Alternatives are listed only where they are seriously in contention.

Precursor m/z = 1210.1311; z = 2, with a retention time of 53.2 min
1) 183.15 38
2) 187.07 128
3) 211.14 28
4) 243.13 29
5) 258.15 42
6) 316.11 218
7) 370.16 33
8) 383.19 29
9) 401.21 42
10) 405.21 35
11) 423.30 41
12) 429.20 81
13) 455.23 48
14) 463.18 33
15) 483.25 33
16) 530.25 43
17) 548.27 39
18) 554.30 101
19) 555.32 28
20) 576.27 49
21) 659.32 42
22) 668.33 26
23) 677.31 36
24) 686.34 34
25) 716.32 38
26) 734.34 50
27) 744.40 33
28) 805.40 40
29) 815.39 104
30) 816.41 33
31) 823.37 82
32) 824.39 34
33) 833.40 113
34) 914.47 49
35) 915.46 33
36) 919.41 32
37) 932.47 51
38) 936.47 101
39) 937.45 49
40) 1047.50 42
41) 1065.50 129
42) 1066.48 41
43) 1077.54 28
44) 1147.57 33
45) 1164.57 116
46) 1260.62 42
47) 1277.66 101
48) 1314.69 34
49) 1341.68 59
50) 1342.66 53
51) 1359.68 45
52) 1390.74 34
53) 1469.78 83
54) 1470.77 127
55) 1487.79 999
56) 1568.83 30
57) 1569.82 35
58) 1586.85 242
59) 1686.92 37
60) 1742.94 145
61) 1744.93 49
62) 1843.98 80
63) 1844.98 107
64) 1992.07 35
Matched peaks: internal PI-CO = 183.15; b2 = 187.07; internal PI = 211.14; internal EL = 243.13; internal TGV = 258.15; b3 = 316.11; internal FTGV = 405.21; internal VPIL = 423.30; b4 = 429.20; y4 = 455.23; a5 = 548.27; y5 = 554.30; b5 = 576.27; b6-H2O = 659.32; b6 = 677.31; b7-H2O = 716.32; b7 = 734.34; y14²⁺ = 744.40; a8 = 805.40; b8-H2O = 815.39; y8 = 823.37; b8 = 833.40; b9-H2O = 914.47; y9-NH3 = 919.41; b9 = 932.47; y9 = 936.47; y10-H2O = 1047.50; y10 = 1065.50; y11 = 1164.57; y12-NH3 = 1260.62; y12 = 1277.66; y13 = 1390.74; y14-H2O = 1469.78; y14-NH3 = 1470.77; y14 = 1487.79; y15-H2O = 1568.83; y15-NH3 = 1569.82; y15 = 1586.85; y17 = 1742.94; y18 = 1843.98; y18 13C = 1844.98
Proposed sequence: GEELFTGVVPILVELD[Dehydrated]GDVNGHK
Probability correct: 45%
Close rivals: GEELFTGVVPILVELDGD[Dehydrated]VNGHK - 45%
The doubt is over which residue is modified.
Protein's organism: Aequorea victoria
Precursor neutral mass: 2418.248 Da

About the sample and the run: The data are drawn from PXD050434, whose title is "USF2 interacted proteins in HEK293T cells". Source species: Homo sapiens. The sample: strain: HEK293T; material: cells; genotype: overexpression of GFP-USF2; treatment: GFP-Trap pull-down (bait GFP-USF2); extract: GFP-Trap eluate. Digestion of the proteins employed trypsin. Tandem mass spectra were obtained on Orbitrap Exploris 240 by means of HCD fragmentation.